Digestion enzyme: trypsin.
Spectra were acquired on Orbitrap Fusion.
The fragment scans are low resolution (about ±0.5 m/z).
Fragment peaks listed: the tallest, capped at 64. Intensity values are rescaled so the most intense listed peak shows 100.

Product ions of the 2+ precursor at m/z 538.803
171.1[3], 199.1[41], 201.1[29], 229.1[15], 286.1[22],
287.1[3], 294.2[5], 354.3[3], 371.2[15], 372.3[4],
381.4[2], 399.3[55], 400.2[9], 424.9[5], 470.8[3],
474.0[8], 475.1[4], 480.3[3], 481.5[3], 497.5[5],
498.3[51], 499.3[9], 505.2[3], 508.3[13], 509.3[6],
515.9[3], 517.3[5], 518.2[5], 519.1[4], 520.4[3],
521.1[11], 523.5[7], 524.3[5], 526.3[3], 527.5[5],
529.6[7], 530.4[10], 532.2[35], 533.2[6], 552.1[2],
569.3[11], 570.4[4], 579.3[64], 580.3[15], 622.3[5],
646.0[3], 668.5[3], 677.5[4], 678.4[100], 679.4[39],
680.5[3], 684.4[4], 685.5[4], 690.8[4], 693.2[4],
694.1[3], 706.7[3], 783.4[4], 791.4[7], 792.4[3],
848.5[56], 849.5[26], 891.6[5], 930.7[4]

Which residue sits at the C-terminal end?
Lysine (K)

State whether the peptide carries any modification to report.
No, there is none to report.

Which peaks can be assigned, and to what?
{"y2": 294.2, "y4": 508.3, "y5": 579.3, "y6": 678.4, "y7": 791.4, "y8": 848.5, "b2": 229.1, "b3": 286.1, "b4": 399.3, "b5": 498.3, "b6": 569.3, "b7": 684.4, "b8": 783.4, "b5-H2O": 480.3, "a2": 201.1, "a4": 371.2, "b4 13C": 400.2, "b5 13C": 499.3, "y4 13C": 509.3, "b6 13C": 570.4, "y5 13C": 580.3, "y6 13C": 679.4, "y7 13C": 792.4, "y8 13C": 849.5}

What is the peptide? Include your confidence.
DLGLVADVFK (prob. 0.99)

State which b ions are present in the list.
b2, b3, b4, b5, b6, b7 and b8.

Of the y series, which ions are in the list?
y2, y4, y5, y6, y7 and y8.

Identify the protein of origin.
Amidophosphoribosyltransferase (purF, A0AAC9QVQ7), residues 58 to 67.